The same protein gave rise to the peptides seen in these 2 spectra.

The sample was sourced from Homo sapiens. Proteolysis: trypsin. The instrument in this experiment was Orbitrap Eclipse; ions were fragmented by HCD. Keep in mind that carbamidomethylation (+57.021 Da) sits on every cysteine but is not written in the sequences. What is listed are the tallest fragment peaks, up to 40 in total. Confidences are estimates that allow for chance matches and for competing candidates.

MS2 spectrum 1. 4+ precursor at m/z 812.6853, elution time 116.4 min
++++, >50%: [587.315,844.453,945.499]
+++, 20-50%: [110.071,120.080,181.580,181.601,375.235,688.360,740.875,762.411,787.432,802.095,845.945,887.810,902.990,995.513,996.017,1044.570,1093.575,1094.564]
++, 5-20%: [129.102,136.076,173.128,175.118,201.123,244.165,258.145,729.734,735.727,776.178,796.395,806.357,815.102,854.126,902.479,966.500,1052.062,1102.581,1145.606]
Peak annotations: Imm-F 120.080, int TV-CO 173.128, y1 175.118, int TV 201.123, b2 258.145, y3 375.235, y5 587.315, y6 688.360, b12^2 740.875, y7 787.432, b21^3 802.095, y8 844.453, b14^2 845.945, b23^3 854.126, b24^3 887.810, b15^2 902.479, y9 945.499, b17^2 995.513, b17^2 M+1 996.017, y10 1044.570, b18^2 1052.062, b19-H2O^2 1093.575, b19^2 1102.581, y11 1145.606
Peptide call: KEEPPRPEFLEQPLLGELTVTGVTPDSLR
How sure: 0.99

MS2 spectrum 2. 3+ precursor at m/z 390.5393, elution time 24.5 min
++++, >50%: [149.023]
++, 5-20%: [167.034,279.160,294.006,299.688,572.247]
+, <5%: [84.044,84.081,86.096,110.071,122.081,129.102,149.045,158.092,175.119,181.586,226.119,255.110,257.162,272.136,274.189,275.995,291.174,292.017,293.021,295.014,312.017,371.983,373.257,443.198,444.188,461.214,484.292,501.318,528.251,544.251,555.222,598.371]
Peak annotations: Imm-Q-NH3 84.044, y1-NH3 158.092, y1 175.119, b2-NH3 255.110, y2-NH3 257.162, b2 272.136, y2 274.189, y5-NH3^2 291.174, y5^2 299.688, y3 373.257, b4 444.188, y4-NH3 484.292, y4 501.318, a5 544.251, b5-NH3 555.222, b5 572.247, y5 598.371
Peptide call: DRDGQPQVVR
How sure: 0.99

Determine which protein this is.
Tenascin-X (TNXB, P22105).